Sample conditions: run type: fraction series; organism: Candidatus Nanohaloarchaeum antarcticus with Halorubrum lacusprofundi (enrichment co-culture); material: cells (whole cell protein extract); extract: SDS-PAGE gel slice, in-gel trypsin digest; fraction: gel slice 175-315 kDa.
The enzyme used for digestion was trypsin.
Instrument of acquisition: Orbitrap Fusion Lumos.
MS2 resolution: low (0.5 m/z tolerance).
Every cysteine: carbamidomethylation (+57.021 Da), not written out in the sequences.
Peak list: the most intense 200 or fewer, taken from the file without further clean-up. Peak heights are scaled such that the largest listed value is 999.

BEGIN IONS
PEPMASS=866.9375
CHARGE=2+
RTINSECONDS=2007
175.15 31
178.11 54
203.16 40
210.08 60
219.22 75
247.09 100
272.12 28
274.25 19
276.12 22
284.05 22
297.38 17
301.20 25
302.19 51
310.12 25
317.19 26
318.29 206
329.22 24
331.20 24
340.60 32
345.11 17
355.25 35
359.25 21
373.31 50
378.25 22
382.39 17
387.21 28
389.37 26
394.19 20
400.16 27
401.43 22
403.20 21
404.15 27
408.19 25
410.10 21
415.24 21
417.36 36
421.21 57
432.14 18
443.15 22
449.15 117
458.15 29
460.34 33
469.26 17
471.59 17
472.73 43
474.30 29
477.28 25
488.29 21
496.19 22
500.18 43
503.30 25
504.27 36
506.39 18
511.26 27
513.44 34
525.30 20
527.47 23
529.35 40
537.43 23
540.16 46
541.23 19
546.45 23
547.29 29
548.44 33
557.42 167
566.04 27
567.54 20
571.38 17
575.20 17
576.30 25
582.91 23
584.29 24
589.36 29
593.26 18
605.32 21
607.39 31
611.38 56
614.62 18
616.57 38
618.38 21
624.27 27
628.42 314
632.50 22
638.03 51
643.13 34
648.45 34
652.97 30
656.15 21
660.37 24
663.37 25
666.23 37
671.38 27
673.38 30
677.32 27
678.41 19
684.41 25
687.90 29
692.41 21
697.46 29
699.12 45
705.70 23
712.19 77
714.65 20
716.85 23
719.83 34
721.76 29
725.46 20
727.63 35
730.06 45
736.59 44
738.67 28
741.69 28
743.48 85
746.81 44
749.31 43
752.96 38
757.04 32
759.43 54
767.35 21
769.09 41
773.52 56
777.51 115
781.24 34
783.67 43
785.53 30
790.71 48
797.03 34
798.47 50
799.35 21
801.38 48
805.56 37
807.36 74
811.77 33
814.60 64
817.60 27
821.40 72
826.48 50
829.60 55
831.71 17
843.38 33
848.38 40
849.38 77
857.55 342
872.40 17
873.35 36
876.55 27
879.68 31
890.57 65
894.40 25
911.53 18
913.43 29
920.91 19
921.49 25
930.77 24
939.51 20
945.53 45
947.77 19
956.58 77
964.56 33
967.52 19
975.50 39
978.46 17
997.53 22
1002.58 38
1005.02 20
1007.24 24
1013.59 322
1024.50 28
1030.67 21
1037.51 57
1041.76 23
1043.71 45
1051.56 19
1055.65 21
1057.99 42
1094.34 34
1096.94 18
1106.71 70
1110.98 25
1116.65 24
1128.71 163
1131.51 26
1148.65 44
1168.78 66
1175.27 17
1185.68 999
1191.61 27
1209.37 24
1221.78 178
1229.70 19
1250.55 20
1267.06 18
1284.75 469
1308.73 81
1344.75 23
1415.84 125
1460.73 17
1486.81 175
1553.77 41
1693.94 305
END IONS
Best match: FVAMVGDGVNDAPALTR
Confidence: 99%
Modifications: none
Calculated mass: 1731.8614 Da
Precursor mass error: -0.6 ppm
Share of listed intensity explained: 42%
Cleavages seen: 14 of 16
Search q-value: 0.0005
Order not fixed by the main ion series: F1-V2, L15-T16
Fragment ions: 175.15 = y1, 219.22 = a2, 247.09 = b2, 318.29 = b3, 389.37 = y3, 449.15 = b4, 460.34 = y4, 548.44 = b5, 557.42 = y5, 605.32 = b6, 611.38 = y6-NH3, 628.42 = y6, 692.41 = a7, 725.46 = y7-H2O, 743.48 = y7, 759.43 = b8-H2O, 777.51 = b8, 857.55 = y8, 876.55 = b9, 956.58 = y9, 1013.59 = y10, 1128.71 = y11, 1185.68 = y12, 1284.75 = y13, 1344.75 = b14, 1415.84 = y14, 1486.81 = y15